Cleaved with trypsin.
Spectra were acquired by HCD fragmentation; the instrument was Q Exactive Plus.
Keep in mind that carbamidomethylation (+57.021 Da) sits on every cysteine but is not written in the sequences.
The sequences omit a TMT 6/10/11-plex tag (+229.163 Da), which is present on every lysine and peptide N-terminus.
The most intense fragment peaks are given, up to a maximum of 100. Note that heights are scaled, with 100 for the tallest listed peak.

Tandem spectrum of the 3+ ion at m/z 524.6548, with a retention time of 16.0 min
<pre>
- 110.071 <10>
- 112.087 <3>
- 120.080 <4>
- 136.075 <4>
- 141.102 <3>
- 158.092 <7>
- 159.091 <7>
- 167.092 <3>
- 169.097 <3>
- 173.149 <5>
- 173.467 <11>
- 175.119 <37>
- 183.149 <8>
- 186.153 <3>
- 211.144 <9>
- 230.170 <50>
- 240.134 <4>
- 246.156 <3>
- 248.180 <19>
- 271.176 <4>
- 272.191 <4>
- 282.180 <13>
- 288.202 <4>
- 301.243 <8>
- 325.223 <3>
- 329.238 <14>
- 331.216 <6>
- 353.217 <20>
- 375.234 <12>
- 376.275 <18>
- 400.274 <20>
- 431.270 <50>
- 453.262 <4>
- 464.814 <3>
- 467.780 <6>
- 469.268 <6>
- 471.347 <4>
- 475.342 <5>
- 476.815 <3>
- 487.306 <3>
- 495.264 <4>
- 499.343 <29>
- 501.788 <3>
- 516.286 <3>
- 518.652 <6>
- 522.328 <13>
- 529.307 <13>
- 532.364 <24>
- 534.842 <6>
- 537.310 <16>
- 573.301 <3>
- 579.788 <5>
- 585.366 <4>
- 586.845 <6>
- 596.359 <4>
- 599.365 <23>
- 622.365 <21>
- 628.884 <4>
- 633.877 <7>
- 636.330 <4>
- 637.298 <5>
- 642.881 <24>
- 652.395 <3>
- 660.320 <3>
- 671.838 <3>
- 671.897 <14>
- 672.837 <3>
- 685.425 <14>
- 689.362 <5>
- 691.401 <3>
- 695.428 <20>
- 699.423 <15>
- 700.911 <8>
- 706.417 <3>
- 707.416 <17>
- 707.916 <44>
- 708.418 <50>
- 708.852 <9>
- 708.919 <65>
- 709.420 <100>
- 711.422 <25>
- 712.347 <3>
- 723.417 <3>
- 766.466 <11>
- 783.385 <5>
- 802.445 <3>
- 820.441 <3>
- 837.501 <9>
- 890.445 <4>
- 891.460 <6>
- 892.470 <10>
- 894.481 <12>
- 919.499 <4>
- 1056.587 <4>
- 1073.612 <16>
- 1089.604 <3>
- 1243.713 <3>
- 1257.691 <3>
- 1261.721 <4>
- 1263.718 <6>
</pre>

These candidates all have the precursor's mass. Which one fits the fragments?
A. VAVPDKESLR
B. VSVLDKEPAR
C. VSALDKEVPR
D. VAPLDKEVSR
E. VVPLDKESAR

A
b and y ions with a match: 17 for A, 7 for B, 6 for C, 7 for D and 6 for E.

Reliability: high, 99%
Labelled peaks: 175.119 is y1 +R, 288.202 is y2 +L, 375.234 is y3 +S, 431.270 is y5^2+ +KE, 1073.612 is y7 +PD, 537.310 is y7^2+, 586.845 is y8^2+ +V, 1243.713 is y9 +A, 622.365 is y9^2+, 329.238 is b1 +V, 400.274 is b2 +A, 499.343 is b3 +V, 711.422 is b5 +PD, 534.842 is b6^2+ +K, 599.365 is b7^2+ +E, 642.881 is b8^2+ +S, 699.423 is b9^2+ +L, 158.092 is y1-NH3, 271.176 is y2-NH3, 1056.587 is y7-NH3, 633.877 is b8-H2O^2+, 301.243 is a1, 471.347 is a3, 518.652 is prec-H2O^3+, 689.362 is int DKES, 112.087 is immonium R-NH3, 230.170 is tag ion